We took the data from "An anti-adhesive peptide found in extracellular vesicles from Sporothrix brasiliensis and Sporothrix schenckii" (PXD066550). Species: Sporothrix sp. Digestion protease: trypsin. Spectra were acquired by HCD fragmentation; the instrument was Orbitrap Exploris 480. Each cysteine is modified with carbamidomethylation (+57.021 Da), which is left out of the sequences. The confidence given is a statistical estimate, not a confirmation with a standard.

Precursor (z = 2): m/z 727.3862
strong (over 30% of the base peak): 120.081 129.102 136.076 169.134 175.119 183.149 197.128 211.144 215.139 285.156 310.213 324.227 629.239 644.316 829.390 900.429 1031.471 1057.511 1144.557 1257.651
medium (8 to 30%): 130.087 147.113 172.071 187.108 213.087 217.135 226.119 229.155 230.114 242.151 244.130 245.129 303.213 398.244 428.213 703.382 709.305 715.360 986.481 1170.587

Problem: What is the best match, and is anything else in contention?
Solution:
1. VPLIMANAPEGWR, probability 99%

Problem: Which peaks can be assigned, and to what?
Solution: 1031.471 is y(9), 900.429 is y(8), 197.128 is b(2), 175.119 is y(1), 1144.557 is y(10), 310.213 is b(3), 169.134 is a(2), 829.390 is y(7), 324.227 is PLI internal, 1257.651 is y(11), 644.316 is y(5), 715.360 is y(6)

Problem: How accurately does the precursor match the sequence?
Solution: +2.1 ppm, based on a calculated m/z of 727.3847.

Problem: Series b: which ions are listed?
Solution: b2 and b3.